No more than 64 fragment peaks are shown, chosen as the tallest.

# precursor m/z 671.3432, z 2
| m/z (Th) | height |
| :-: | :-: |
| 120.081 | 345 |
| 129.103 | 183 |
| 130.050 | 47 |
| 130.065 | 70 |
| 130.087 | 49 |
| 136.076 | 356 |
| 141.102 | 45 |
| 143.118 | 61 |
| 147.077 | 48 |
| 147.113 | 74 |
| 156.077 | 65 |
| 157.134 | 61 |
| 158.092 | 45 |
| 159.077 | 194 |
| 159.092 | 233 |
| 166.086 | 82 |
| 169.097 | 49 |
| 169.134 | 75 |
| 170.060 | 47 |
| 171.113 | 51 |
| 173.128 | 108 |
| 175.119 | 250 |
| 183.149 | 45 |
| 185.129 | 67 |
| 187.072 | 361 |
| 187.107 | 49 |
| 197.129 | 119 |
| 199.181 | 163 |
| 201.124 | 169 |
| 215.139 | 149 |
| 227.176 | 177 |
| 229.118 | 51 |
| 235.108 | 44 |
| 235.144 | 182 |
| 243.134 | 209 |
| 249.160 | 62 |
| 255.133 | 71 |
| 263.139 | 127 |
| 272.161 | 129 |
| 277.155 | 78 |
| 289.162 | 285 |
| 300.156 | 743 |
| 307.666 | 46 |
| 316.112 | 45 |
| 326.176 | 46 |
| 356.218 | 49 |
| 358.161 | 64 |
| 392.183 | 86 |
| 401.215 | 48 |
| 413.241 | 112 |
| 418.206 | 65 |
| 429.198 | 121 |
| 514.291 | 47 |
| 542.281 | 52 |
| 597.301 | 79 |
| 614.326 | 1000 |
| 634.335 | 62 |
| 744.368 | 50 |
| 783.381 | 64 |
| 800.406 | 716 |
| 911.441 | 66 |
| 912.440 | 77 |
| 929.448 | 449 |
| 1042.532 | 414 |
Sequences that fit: {"DAILEWPVENR": "99%"}
Mods: none; Molecular formula: C60H92N16O19; Theoretical neutral mass: 1340.6725 Da; Mass error: -0.5 ppm; Protein: Meprin A subunit alpha (Mep1a, P28825); Residues: 495-505; Species: Mus musculus; Neutral mass: 1340.672 Da; Residues whose order the peaks leave open: D1-A2, P7-V8
Annotated peaks:
  157.134 int(AI-CO)
  158.092 y1-NH3
  159.077 a2
  159.092 immonium W
  169.134 int(PV-CO)
  175.119 y1
  185.129 int(AI)
  187.072 b2
  197.129 int(PV)
  199.181 int(IL-CO)
  201.124 int(VE-CO)
  215.139 int(LE-CO)
  227.176 int(IL)
  229.118 int(VE)
  243.134 int(LE)
  272.161 a3
  289.162 y2
  300.156 b3
  307.666 y5²⁺
  356.218 int(ILE)
  413.241 b4
  418.206 y3
  514.291 a5
  542.281 b5
  597.301 y5-NH3
  614.326 y5
  783.381 y6-NH3
  800.406 y6
  911.441 y7-H2O
  912.440 y7-H2O 13C
  929.448 y7
  1042.532 y8

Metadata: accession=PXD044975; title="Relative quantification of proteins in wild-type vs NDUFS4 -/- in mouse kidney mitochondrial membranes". The origin of the sample is Mus musculus. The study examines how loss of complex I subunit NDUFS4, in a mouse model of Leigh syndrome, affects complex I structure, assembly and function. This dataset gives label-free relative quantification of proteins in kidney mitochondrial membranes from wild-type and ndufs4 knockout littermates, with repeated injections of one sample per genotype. Experimental condition: material: kidney mitochondrial membranes; genotype: Ndufs4 knockout (-/-); health: Leigh syndrome model; time: age 4-5 weeks. Digestion: trypsin. Spectra were acquired by HCD fragmentation; the instrument was Q Exactive HF.